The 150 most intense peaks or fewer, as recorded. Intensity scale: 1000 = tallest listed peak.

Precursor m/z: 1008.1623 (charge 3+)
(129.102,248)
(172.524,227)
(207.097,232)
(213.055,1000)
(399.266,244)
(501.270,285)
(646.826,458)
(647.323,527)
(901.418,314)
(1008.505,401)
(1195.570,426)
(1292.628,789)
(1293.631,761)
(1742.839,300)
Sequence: KGDSEAEALSEIKDGSLPPELSC(+57.02)IPSHR 60%
Precursor neutral mass: 3021.465 Da
Peak identities:
y11^2: 646.826
y11^2 iso1: 647.323
b9: 901.418
y10: 1195.570
y11: 1292.628
y11 iso1: 1293.631

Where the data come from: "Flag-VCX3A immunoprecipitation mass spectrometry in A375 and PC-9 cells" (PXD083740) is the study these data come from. The sample was sourced from Homo sapiens. Digestion enzyme: trypsin. For these measurements the instrument was Q Exactive HF and fragmentation was done by HCD.